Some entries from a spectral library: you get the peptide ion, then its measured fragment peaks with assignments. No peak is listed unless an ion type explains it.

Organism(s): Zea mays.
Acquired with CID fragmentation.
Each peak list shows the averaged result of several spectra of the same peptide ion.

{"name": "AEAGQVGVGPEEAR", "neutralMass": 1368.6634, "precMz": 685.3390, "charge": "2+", "MZ": [329.139, 356.186, 457.196, 528.268, 539.241, 556.264, 585.290, 596.255, 601.283, 613.285, 658.304, 676.322, 695.330, 712.351, 757.372, 769.373, 814.393, 913.459, 1041.519, 1098.538, 1169.578], "ab": [5.3, 4.2, 16.7, 8.6, 5.9, 21.3, 9.0, 4.8, 15.3, 7.7, 75.0, 8.6, 5.6, 14.0, 17.5, 5.0, 100.0, 43.6, 6.6, 11.9, 7.8], "label": ["b4", "internal-AGQV", "b5", "a6", "b6-17", "b6", "y12^2", "b7-17", "y5", "b7", "y6", "precursor-18^2", "b8-17", "b8", "y7", "b9", "y8", "y9", "y10", "y11", "y12"]}
Posterior probability: 0.99

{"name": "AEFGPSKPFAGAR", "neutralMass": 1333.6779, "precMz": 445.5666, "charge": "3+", "MZ": [201.085, 216.130, 303.173, 309.666, 370.202, 374.210, 465.756, 494.266, 521.276, 567.800, 601.302, 618.328, 623.314, 632.319, 746.422, 833.453, 930.502, 987.524], "ab": [12.7, 4.1, 4.6, 3.4, 4.7, 7.6, 16.9, 28.4, 11.2, 31.6, 5.8, 100.0, 3.6, 4.0, 11.6, 17.2, 4.5, 3.4], "label": ["b2", "internal-SK", "y3", "y6^2", "internal-GPSK", "y4", "y9^2", "y10^2", "y5", "y11^2", "y6-17", "y6", "y12-18^2", "y12^2", "y7", "y8", "y9", "y10"]}
Posterior probability: 0.99